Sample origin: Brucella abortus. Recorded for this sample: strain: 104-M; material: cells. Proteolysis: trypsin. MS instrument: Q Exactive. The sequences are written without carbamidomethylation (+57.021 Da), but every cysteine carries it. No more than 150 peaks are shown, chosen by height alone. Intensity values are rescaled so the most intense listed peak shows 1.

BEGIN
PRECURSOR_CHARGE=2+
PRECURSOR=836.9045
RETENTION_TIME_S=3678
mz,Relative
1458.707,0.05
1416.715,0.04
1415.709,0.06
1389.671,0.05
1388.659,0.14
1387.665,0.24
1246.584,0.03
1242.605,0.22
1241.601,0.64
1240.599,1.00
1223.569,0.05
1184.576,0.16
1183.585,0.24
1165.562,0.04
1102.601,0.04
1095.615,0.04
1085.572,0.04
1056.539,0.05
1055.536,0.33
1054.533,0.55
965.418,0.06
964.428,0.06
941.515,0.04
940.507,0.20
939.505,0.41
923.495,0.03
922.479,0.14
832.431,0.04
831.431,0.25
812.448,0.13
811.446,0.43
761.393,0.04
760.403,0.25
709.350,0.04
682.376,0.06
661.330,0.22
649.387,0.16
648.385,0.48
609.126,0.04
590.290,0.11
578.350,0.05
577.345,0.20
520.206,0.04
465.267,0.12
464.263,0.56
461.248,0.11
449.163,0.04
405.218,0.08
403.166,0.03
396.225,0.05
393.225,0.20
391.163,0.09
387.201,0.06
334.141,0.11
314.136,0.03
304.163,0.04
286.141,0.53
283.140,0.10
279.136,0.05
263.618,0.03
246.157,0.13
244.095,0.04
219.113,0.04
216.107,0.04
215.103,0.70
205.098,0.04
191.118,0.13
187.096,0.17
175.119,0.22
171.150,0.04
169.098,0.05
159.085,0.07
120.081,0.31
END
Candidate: VDAFGEDQYAIAFAR - secure
Molecular formula: C76H109N19O24
Error: +3.1 ppm
Matched intensity: 78%
Cleavages seen: 13 of 14
Protein: Proline iminopeptidase (pip, Q57F44)
Stretches of unproven order: V1-D2
Labelled peaks: 175.119 y1, 246.157 y2, 393.225 y3, 464.263 y4, 577.345 y5, 648.385 y6, 811.446 y7, 939.505 y8, 1054.533 y9, 1183.585 y10, 1240.599 y11, 1387.665 y12, 1458.707 y13, 215.103 b2, 286.141 b3, 922.479 y8-17, 1165.562 y10-18, 1223.569 y11-17, 191.118 internal-AF-28, 205.098 internal-FG, 219.113 internal-AF, 244.095 internal-DQ, 334.141 internal-DAF, 391.163 internal-DAFG, 120.081 imm F, 216.107 b2 13C, 465.267 y4 13C, 578.350 y5 13C, 649.387 y6 13C, 812.448 y7 13C, 940.507 y8 13C, 941.515 y8 13C2, 1055.536 y9 13C, 1056.539 y9 13C2, 1241.601 y11 13C, 1242.605 y11 13C2, 1388.659 y12 13C, 1389.671 y12 13C2